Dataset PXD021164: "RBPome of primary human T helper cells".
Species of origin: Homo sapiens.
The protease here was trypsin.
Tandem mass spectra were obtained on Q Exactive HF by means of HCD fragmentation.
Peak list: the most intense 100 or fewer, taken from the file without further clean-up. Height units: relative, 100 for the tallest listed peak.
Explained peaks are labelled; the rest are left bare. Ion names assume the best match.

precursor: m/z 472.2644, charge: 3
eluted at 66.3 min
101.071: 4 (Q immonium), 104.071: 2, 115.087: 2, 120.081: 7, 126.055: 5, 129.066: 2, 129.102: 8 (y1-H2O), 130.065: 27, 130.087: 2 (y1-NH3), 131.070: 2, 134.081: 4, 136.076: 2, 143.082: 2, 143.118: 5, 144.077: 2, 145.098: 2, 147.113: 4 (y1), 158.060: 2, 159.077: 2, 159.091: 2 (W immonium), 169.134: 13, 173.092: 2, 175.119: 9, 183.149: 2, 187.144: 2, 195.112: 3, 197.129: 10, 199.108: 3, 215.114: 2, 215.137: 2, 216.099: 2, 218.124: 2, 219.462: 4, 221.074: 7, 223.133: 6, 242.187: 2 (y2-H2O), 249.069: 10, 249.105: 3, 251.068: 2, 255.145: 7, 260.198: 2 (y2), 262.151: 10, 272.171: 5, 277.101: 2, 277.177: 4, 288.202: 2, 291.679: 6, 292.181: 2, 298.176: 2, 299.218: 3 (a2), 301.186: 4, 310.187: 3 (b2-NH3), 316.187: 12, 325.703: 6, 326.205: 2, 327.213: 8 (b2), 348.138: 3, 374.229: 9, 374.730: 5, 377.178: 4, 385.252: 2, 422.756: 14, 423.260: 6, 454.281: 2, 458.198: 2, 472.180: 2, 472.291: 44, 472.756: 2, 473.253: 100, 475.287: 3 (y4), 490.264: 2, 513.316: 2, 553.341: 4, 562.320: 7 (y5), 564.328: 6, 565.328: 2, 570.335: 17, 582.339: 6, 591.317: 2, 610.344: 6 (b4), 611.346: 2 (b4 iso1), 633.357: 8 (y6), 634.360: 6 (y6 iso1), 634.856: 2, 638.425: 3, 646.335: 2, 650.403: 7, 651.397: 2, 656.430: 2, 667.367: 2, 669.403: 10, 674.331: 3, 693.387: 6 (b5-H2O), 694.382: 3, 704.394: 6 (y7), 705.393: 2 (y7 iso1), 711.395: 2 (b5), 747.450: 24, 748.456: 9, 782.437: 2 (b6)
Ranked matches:
1) [Carbamidomethyl]-RIPWTAASSQLK	fairly high, 85%
Modified residues: carbamidomethylation on the N-terminus
Matched intensity: 15%
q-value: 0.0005